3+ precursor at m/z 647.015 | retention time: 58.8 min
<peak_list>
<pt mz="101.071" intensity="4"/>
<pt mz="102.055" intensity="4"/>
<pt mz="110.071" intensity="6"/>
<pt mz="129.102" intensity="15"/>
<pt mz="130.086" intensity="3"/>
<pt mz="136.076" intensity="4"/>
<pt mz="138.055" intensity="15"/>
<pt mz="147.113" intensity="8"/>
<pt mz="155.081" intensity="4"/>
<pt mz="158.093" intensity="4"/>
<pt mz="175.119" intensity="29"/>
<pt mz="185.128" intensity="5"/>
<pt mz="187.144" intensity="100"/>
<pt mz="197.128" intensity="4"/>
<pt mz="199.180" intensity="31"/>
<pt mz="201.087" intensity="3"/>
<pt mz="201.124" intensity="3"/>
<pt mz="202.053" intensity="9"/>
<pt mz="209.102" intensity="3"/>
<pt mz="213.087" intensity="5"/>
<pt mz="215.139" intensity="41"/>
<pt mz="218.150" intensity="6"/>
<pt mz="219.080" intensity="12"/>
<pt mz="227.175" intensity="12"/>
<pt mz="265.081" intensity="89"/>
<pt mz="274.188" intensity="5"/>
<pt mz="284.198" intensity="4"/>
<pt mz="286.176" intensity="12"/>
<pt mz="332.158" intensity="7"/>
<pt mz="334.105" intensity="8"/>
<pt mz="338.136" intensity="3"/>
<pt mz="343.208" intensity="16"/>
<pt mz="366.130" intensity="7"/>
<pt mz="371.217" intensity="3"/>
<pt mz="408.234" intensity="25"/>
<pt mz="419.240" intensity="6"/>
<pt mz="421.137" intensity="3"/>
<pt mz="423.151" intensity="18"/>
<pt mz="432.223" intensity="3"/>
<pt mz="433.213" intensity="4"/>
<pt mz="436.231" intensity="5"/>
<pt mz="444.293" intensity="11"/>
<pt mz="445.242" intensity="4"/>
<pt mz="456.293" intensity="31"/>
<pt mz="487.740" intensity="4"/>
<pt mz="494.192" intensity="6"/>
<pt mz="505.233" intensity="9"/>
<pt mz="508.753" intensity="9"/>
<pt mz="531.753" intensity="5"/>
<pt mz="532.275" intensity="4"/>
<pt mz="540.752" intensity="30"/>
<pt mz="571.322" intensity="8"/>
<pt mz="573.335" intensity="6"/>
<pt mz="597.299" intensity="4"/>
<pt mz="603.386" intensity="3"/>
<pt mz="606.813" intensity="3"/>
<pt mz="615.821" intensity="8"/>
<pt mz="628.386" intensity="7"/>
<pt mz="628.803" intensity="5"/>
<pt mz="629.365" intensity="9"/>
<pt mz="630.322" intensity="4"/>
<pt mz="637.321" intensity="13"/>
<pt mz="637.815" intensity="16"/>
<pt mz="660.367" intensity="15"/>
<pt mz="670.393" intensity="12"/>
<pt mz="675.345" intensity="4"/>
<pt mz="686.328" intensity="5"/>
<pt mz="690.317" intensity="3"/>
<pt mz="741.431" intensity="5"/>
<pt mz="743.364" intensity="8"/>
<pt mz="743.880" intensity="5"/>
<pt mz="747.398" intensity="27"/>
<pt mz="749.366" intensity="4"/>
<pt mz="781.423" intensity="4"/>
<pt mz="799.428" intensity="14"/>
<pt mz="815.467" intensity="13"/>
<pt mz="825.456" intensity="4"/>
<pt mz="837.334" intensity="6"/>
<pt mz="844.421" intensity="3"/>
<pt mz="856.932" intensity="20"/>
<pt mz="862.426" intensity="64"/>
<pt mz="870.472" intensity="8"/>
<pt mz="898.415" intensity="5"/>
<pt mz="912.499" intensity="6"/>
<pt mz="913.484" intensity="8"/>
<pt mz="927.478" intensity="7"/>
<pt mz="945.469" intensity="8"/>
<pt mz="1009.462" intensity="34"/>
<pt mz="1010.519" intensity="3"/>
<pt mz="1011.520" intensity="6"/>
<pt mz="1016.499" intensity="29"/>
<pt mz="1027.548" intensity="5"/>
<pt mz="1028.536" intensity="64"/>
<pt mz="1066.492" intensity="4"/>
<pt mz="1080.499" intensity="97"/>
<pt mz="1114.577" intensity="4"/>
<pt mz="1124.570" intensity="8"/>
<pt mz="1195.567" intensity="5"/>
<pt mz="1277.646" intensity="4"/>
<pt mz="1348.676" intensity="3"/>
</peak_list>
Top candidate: LLGAVHAYSPDPDKSAVAK [very high]
Mods: none | Molecular formula: C87H139N23O27 | Bonds covered: 12 of 18 | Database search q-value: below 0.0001 | Organism: Rhizobium johnstonii | Observed mass: 1938.023 Da | Order not fixed by the main ion series: A4-V5, P10-D11, P12-D13, K14-V17
Labelled peaks: immonium H = 110.071, y(1)-H2O = 129.102, y(1)-NH3 = 130.086, immonium Y = 136.076, y(1) = 147.113, a(2) = 199.180, y(2)-NH3 = 201.124, y(2) = 218.150, b(2) = 227.175, b(3) = 284.198, y(8) 2+ = 408.234, y(6) = 603.386, y(12)-H2O 2+ = 630.322, y(14) 2+ = 743.364, y(8) = 815.467, b(8) = 825.456, y(17) 2+ = 856.932, b(9) = 912.499, y(18) 2+ = 913.484, y(10)-NH3 = 1010.519, y(10) = 1027.548, y(11) = 1114.577, b(11) = 1124.570, y(12) = 1277.646, y(13) = 1348.676

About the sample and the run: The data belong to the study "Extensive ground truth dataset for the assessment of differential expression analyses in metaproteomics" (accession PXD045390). The proteins underwent trypsin digestion. Measured on Orbitrap Exploris 480 (HCD).